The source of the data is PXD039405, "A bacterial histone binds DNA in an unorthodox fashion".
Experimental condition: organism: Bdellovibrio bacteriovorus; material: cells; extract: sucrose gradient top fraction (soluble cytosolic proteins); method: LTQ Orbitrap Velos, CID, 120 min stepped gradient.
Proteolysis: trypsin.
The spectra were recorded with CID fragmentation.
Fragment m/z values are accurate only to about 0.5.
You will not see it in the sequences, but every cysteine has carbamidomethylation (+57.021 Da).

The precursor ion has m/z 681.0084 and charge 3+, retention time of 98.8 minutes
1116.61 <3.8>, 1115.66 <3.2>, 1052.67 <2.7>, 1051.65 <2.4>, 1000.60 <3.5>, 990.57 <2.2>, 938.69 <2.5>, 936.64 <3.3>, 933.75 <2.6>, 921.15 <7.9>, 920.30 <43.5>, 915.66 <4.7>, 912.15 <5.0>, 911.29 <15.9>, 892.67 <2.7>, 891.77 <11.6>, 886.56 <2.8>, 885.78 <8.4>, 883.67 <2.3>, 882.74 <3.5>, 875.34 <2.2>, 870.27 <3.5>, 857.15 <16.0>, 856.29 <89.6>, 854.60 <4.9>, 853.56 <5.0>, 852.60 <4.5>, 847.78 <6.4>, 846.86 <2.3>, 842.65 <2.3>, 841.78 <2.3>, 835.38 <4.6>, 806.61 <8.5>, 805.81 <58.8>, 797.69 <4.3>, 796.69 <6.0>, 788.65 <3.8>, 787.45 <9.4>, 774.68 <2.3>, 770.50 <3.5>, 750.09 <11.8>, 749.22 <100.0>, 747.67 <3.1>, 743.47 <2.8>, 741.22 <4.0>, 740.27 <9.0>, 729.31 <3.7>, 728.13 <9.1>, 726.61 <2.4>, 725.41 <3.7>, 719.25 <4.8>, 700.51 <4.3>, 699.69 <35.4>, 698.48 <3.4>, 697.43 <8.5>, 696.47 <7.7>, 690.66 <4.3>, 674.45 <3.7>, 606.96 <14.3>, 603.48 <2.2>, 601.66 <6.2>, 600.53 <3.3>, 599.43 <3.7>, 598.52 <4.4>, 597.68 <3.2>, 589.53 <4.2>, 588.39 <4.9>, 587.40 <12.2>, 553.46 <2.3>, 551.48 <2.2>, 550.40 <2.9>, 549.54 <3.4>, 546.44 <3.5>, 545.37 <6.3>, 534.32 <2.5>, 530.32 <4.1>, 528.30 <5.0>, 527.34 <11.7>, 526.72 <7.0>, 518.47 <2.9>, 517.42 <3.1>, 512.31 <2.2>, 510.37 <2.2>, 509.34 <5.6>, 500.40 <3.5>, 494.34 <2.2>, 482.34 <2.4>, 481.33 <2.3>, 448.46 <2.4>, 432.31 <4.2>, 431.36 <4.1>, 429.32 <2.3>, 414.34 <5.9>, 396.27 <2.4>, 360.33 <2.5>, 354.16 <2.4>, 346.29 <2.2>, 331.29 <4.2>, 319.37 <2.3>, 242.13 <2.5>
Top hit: DSGATIVVMDHQLSGVQQR
Conf.: almost certain
PTMs: none; Chemical formula: C84H141N27O30S; Calculated mass: 2040.0058 Da; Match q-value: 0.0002; Measured neutral mass: 2040.003 Da; Stretches of unproven order: D1-S2, M9-D10, Q17-R19
Labelled peaks:
749.22	y13++
856.29	y15++
805.81	y14++ or b16++
920.30	y17++
699.69	y12++
911.29	y17-H2O++
587.40	y5
891.77	y16++
787.45	y7
728.13	b14++
740.27	y13-H2O++ or y13-NH3++
545.37	b6
588.39	y5 isotope
915.66	y8
331.29	b4
432.31	b5
431.36	y3
530.32	y4
674.45	y6
743.47	b8
1052.67	y9